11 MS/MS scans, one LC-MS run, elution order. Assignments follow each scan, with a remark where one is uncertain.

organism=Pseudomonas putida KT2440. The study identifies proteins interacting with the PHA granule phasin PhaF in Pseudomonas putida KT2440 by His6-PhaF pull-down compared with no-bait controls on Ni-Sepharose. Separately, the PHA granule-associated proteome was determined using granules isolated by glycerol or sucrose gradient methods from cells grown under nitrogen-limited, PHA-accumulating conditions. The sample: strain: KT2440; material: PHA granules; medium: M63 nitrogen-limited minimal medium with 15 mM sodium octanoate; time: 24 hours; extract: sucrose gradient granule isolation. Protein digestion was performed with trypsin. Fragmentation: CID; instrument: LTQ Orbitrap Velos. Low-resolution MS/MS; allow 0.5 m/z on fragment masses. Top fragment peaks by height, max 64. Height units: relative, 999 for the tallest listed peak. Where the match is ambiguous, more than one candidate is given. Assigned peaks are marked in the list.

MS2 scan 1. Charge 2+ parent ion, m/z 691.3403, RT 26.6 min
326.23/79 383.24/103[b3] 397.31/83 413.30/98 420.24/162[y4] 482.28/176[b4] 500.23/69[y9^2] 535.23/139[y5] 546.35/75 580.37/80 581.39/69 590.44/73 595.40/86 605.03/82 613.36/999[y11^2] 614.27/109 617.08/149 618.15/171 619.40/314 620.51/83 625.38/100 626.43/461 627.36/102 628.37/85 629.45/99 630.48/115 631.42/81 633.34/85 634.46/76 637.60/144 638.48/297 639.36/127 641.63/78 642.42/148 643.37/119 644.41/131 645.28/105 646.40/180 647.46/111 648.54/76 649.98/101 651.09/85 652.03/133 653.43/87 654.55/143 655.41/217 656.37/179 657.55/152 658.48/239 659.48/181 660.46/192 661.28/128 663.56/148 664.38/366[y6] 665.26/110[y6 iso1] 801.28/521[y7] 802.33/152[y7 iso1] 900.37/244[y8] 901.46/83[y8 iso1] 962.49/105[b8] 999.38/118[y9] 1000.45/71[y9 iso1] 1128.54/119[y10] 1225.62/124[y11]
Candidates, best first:
- (cam)-VPEVVHEDGTSR [probable, 85%]
- other [unlikely, 15%]
Theoretical neutral mass: 1380.6634 Da
Error: +1.9 ppm

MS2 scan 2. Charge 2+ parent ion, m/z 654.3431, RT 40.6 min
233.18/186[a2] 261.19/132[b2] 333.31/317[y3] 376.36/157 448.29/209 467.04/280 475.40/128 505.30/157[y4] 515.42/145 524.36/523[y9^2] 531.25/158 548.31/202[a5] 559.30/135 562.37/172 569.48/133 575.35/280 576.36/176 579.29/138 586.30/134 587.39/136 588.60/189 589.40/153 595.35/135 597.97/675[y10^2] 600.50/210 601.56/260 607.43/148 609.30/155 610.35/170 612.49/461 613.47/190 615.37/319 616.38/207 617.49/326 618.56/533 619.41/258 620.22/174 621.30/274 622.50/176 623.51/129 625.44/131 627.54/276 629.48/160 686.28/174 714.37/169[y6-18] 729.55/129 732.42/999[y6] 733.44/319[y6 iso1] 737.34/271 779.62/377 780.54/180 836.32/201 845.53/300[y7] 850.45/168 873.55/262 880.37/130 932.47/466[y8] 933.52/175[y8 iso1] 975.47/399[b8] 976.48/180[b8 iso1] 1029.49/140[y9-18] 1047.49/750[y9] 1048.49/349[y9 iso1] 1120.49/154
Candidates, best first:
- LFDSLVKD(cam)GEK [possible, 45%]
- LFDSLVK(cam)DGEK [unlikely, 25%]
- other [unlikely, 30%]
The doubt is over which residue is modified.

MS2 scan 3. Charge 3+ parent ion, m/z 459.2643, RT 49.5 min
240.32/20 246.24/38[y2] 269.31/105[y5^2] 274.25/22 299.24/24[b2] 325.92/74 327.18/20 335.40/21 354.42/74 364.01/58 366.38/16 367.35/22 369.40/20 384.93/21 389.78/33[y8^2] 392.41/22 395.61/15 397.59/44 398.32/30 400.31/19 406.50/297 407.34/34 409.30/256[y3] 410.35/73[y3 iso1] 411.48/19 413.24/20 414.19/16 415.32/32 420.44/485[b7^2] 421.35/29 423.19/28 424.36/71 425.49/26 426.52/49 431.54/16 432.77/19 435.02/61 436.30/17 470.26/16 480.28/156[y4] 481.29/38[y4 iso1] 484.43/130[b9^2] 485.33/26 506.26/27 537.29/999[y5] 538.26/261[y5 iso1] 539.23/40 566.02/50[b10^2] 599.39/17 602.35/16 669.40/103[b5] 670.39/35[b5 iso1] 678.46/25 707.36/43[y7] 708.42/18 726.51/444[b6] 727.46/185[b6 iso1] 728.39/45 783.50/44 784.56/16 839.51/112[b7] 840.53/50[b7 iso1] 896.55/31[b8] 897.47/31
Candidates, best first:
- (cam)-KIWLAGIGAYAR [unlikely, 35%]
- K(cam)IWLAGIGAYAR [unlikely, 30%]
- other [unlikely, 35%]
The doubt is over which residue is modified.

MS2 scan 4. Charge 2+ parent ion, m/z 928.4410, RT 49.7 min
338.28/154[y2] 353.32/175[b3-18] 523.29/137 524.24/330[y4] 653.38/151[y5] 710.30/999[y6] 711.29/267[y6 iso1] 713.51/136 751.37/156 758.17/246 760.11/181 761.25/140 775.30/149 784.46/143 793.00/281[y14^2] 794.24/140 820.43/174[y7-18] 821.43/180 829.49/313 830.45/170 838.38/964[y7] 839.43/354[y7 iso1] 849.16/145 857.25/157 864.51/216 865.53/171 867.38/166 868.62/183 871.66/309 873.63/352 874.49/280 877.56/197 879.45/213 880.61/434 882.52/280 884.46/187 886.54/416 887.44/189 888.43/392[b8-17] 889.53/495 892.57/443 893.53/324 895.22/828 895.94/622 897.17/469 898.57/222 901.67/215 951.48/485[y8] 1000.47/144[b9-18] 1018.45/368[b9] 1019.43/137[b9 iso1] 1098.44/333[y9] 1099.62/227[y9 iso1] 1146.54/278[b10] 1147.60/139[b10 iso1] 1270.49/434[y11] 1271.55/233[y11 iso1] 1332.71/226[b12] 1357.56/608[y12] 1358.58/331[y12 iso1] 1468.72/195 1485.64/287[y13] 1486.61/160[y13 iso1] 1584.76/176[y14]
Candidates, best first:
- (cam)-LTVQSGDFLQGEGEYR [possible, 40%]
- other [possible, 60%]

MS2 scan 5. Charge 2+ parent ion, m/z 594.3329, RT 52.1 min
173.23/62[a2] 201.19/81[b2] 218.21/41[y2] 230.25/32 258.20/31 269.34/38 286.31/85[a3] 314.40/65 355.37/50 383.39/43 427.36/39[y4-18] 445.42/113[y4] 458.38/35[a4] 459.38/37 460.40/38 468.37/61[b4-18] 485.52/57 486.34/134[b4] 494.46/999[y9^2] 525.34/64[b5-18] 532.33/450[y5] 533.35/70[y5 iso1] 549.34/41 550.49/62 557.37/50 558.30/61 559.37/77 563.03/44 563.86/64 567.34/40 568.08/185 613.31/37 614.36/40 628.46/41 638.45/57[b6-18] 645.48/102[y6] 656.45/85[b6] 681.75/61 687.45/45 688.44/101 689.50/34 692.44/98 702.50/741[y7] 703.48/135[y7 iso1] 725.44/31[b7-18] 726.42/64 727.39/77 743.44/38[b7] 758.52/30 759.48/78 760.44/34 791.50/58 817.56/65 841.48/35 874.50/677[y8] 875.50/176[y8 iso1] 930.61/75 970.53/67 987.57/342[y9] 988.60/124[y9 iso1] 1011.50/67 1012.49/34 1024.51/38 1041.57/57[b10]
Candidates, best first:
- SLLD(cam)GLSNLAK [likely, 75%]
- other [unlikely, 25%]

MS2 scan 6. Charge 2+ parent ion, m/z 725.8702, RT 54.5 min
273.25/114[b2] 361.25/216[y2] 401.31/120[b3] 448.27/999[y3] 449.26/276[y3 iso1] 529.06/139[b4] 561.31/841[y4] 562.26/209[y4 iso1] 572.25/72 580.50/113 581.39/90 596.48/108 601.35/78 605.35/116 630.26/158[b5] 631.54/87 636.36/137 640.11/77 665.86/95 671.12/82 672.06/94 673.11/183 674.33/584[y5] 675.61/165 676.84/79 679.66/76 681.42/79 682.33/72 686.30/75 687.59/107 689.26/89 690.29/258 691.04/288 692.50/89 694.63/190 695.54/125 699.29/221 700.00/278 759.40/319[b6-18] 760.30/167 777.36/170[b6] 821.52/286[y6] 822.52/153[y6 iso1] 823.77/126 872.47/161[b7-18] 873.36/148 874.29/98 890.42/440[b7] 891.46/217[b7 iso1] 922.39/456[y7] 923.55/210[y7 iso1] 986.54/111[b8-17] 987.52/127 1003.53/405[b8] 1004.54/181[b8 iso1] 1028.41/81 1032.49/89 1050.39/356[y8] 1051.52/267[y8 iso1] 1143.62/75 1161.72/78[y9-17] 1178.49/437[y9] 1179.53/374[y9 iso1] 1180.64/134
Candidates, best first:
- (cam)-SQQQTFIISWR [likely, 70%]
- other [unlikely, 30%]

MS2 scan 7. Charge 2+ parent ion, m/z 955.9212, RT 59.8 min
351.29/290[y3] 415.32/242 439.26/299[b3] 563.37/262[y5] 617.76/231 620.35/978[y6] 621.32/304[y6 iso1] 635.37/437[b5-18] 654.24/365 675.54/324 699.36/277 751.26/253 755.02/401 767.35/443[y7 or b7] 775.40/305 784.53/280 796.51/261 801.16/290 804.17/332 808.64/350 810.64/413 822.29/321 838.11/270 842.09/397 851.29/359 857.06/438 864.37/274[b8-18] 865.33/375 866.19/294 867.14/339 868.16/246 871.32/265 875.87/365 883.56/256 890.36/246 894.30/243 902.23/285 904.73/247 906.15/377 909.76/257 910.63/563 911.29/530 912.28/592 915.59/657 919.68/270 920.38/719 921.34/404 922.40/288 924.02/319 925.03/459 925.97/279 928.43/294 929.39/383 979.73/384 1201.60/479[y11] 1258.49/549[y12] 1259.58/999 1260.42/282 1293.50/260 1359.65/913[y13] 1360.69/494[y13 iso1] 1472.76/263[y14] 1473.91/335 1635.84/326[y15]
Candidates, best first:
- M(ox)QYLTGGDDFFGPDFGK [probable, 90%]
Theoretical neutral mass: 1909.8193 Da
Error: +4.5 ppm

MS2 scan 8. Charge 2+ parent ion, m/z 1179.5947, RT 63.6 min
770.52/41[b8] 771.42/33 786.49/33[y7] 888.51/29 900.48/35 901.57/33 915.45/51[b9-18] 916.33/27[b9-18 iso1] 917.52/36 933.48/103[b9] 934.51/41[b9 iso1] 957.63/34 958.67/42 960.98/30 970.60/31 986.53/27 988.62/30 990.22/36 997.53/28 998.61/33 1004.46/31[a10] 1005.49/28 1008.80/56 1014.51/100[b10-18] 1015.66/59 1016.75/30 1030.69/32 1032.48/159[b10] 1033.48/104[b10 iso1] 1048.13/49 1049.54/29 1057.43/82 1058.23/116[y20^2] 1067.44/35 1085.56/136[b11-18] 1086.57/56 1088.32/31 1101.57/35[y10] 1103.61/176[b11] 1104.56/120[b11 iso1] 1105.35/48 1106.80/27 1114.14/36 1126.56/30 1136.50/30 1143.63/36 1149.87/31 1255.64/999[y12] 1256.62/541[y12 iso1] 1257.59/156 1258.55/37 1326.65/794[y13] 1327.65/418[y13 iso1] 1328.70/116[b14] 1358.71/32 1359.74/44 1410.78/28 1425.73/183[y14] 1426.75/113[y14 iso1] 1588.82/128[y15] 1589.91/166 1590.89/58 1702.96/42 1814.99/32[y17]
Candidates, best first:
- N(deam)GATAQLLYVAPGAEDQLEGALR [likely, 80%]
- NGATAQ(deam)LLYVAPGAEDQLEGALR [unlikely, 5%]
The doubt is over which residue is modified.

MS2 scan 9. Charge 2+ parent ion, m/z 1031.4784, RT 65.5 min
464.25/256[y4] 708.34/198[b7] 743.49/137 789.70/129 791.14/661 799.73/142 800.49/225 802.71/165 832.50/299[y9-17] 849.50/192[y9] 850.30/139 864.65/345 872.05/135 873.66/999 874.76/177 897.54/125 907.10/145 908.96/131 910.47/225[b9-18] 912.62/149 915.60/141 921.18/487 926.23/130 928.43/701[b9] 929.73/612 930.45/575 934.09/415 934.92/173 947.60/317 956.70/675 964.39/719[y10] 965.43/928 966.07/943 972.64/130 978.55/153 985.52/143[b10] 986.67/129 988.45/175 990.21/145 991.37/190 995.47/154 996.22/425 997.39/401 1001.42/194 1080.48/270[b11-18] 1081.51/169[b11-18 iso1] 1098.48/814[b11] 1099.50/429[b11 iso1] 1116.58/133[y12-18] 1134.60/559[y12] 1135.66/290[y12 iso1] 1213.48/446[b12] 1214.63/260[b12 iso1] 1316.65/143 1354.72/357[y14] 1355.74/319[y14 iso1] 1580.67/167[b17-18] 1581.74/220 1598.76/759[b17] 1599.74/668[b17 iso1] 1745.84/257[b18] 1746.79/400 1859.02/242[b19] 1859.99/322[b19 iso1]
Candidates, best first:
- VTGDGDYGYGIDGGGTIFLAN [probable, 90%]
Theoretical neutral mass: 2060.9327 Da
Error: +4.6 ppm
Specificity: one end was not made by the enzyme

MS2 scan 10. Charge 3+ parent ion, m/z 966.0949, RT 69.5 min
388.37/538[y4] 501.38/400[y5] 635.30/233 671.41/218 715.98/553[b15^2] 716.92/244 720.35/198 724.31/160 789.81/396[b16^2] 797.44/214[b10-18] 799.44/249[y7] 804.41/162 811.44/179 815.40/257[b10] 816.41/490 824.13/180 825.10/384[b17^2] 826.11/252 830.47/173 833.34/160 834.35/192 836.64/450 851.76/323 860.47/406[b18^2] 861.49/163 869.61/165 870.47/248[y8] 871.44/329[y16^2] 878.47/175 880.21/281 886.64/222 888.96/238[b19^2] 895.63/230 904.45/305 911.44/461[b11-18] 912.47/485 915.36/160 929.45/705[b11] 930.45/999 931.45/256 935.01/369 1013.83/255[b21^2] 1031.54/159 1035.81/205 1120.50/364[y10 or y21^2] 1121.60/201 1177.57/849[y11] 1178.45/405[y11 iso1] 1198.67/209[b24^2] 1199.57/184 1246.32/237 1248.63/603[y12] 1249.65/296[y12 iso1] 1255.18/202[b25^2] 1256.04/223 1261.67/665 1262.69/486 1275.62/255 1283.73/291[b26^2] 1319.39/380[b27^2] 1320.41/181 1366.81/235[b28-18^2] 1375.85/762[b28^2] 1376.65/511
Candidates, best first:
- ELGGAGGDGTNPEQM(ox)FAAGYSAC(triox)FIGALK [possible, 40%]
- other [possible, 60%]

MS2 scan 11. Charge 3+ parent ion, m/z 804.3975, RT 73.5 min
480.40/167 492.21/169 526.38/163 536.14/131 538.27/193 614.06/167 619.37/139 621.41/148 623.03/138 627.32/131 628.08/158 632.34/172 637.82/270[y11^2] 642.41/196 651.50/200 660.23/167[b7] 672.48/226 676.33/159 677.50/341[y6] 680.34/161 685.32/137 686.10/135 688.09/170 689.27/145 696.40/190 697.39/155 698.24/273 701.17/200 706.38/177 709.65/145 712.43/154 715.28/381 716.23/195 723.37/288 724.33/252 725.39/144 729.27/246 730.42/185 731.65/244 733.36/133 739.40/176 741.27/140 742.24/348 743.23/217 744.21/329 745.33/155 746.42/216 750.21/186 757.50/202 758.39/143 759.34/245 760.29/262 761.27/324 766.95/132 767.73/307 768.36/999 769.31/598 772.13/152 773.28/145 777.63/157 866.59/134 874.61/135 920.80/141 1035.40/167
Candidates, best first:
- DAGM(ox)GLVFAGVTYYDGVGFLVNK with an M+2 precursor [unlikely, 30%]
- other [likely, 70%]